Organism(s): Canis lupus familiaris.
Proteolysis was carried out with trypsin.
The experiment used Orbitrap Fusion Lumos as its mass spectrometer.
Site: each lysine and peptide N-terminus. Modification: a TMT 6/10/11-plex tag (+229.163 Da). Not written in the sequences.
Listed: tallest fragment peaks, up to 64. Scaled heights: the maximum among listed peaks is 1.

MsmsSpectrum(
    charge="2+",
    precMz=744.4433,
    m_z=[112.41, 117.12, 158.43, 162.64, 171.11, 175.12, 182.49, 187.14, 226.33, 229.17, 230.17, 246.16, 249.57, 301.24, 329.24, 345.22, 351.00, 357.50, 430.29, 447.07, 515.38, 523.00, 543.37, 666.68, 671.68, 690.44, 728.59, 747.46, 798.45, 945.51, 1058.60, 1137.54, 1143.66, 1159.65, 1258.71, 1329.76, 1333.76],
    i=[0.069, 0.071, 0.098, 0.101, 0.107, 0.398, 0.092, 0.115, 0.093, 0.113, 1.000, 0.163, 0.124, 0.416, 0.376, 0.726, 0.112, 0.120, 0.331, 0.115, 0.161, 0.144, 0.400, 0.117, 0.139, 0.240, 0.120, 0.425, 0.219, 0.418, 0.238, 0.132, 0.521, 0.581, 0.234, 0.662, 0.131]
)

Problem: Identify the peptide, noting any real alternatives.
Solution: VTIFGPIADVAR
Est. probability: 0.99

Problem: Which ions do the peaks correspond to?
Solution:
230.17,cleaved tag
345.22,y3
1159.65,y11
1143.66,b9
747.46,b5
945.51,y9
301.24,a1
543.37,b3
175.12,y1
329.24,b1
430.29,b2
690.44,b4
1058.60,y10
798.45,y8
246.16,y2
515.38,a3
171.11,internal VA

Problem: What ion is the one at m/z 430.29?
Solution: m/z 430.29 is b2: the first 2 residues (VT), charge 1+.

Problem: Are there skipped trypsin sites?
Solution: It has none.

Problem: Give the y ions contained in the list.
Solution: y1, y2, y3, y8, y9, y10 and y11.

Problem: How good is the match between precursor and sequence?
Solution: Computed m/z 744.4428, giving +0.7 ppm error.